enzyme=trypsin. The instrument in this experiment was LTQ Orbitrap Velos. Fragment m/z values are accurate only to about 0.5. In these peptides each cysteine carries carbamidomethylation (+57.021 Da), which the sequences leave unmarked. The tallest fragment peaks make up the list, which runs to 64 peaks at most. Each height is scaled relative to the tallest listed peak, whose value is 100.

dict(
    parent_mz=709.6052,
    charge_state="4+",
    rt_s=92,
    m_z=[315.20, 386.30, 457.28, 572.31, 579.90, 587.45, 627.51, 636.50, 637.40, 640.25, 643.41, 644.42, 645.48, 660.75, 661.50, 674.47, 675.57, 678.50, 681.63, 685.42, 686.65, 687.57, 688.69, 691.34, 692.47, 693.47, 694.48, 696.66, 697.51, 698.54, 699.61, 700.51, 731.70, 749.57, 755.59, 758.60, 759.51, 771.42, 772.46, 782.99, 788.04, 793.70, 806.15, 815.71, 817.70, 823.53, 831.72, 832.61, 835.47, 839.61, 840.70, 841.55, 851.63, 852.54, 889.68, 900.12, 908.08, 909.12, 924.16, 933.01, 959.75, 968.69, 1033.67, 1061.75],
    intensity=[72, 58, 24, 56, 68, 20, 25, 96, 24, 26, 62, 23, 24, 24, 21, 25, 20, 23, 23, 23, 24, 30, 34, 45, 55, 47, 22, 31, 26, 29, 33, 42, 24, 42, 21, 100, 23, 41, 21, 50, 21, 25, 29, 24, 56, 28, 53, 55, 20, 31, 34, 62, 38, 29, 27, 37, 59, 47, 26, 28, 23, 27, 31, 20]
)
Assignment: VSVGDKTETGALIMIFDSAEGAADAAPAK 99%
Monoisotopic mass: 2834.4008 Da; Precursor mass error: -3.2 ppm; Matched intensity: 40%; Backbone bonds with an ion: 14 of 28; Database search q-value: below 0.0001; Observed mass: 2834.392 Da
Fragment annotation: [(315.20, "y3+"), (386.30, "y4+"), (457.28, "y5+"), (572.31, "y6+"), (643.41, "y7+"), (771.42, "y9+"), (587.45, "y13++"), (660.75, "y14++"), (782.99, "y16++"), (839.61, "y17++"), (579.90, "b12++"), (636.50, "b13++"), (758.60, "b15++"), (889.68, "b17++"), (933.01, "b18++"), (968.69, "b19++"), (1061.75, "b21++"), (924.16, "b18-H2O++"), (831.72, "y25+++ or b16++"), (644.42, "y7+ 13C"), (772.46, "y9+ 13C")]